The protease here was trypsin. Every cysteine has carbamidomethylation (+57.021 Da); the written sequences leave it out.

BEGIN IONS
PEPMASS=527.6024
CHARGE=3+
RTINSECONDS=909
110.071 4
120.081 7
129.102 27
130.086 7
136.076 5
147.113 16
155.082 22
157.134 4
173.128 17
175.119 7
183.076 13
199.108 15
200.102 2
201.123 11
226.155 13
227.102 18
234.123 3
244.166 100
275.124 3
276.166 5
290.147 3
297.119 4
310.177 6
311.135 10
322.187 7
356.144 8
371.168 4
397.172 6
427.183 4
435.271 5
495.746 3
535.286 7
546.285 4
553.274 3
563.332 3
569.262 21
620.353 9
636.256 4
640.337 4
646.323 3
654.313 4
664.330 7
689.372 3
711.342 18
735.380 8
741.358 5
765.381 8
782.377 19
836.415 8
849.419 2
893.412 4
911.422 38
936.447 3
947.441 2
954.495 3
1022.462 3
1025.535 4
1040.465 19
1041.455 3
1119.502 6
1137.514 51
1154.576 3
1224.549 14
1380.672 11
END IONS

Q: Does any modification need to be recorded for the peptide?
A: None.

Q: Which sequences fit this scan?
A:
1. ISPEEAGTRPPSDPK	0.99

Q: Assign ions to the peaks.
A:
y(1): 147.113
y(2): 244.166
y(9): 954.495
y(10): 1025.535
y(11): 1154.576
y(13): 1380.672
b(2): 201.123
y(1)-H2O: 129.102
y(1)-NH3: 130.086
y(2)-H2O: 226.155
a(2): 173.128
int. PEE: 356.144
int. PPSD: 397.172
int. PEEA: 427.183

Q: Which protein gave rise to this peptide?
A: PhoD-like phosphatase domain-containing protein (SMACR_02810, A0A8S9A028), residues 78 to 92.

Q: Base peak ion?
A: m/z 244.166 represents y(2), namely the last 2 residues (PK), charge 1+.